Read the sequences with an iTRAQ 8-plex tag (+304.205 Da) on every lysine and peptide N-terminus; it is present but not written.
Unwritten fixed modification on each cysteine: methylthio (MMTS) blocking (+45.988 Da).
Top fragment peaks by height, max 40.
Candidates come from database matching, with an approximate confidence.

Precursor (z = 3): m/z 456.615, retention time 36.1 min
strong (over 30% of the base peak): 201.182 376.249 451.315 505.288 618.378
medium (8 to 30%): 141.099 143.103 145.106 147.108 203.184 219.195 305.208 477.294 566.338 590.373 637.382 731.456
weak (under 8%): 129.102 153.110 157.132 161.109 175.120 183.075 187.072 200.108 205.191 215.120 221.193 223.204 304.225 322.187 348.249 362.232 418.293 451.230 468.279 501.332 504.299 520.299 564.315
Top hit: AEIIADK (almost certain)
Elemental formula: C47[13C]14H106N14[15N]2O18
Calculated mass: 1366.8281 Da
Backbone bonds with an ion: 6 of 6
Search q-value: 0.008
Species: Homo sapiens
Measured neutral mass: 1366.823 Da
Order not shown by the fragments: none
Peaks accounted for:
  451.315 y1
  566.338 y2
  637.382 y3
  376.249 b1
  505.288 b2
  618.378 b3
  731.456 b4
  348.249 a1
  477.294 a2
  590.373 a3
  187.072 int. AD

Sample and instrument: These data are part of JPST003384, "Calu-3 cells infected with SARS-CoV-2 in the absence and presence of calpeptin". The analysed material came from Homo sapiens. Sample details: strain: Calu-3; material: cells. The protein sample was treated with trypsin for digestion. The spectra were recorded on TripleTOF 5600.